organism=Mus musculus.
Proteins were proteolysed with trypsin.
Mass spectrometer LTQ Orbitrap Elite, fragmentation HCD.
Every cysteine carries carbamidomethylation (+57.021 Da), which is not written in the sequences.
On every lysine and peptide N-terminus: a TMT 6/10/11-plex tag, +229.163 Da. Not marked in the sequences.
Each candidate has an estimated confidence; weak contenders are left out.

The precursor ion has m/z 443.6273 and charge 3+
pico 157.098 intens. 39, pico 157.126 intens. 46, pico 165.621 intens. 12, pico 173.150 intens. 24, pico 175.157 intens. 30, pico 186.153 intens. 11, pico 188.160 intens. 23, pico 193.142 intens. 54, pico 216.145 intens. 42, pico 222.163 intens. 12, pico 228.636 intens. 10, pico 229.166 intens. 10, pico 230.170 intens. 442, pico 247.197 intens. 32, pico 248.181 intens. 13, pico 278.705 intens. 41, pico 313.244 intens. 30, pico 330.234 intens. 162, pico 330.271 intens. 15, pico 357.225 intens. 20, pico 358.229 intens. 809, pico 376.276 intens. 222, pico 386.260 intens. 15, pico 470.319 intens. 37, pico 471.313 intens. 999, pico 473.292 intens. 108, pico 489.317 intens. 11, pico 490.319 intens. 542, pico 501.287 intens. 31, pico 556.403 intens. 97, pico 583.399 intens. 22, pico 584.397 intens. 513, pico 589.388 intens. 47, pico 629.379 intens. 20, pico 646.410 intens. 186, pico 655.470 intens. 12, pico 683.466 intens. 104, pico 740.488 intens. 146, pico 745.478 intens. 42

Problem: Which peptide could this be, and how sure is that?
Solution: QLIVGVNK (prob. 98%)

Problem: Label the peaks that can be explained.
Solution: 157.10 internal VG; 230.17 cleaved tag; 330.23 a1; 358.23 b1; 376.28 y1; 471.31 b2; 473.29 y2-NH3; 490.32 y2; 556.40 a3; 584.40 b3; 589.39 y3; 629.38 y4-NH3; 646.41 y4; 655.47 a4; 683.47 b4; 740.49 b5; 745.48 y5